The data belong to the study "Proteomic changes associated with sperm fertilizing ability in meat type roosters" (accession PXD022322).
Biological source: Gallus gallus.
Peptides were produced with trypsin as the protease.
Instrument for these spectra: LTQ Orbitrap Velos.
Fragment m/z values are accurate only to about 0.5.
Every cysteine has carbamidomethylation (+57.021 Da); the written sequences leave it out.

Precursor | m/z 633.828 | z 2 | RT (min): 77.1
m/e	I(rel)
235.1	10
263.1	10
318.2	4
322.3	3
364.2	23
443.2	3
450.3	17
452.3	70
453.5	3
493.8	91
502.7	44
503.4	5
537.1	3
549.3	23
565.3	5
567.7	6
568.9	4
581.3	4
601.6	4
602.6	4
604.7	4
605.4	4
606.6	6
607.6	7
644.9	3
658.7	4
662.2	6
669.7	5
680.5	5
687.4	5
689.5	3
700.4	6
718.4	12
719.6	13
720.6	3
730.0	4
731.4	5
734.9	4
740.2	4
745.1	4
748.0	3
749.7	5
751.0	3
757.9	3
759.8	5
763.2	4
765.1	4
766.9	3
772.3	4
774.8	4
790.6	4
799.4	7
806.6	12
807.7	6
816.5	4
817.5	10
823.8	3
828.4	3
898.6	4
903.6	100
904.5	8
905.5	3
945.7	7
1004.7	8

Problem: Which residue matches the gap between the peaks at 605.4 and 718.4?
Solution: The step is 113.0; leucine or isoleucine (L/I) has residue mass 113.1 and matches it.

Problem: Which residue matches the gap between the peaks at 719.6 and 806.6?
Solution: The peaks are 87.0 apart, matching serine (S) with residue mass 87.0.

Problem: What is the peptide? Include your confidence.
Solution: DFTPSGIVGAFR
Match probability: 99%

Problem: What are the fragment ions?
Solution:
y9	903.6
y10-H2O 2+	493.8
y9 2+	452.3
y10 2+	502.7
y5	549.3
b3	364.2
y4	450.3
y7	719.6
b7	718.4
y8	806.6
a2	235.1
b8	817.5
b2	263.1
y10	1004.7
y9 13C	904.5
y8 13C	807.7
b7-H2O	700.4
b6	605.4
y7 13C	720.6
y2	322.3

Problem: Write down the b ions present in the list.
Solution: b2, b3, b6, b7 and b8.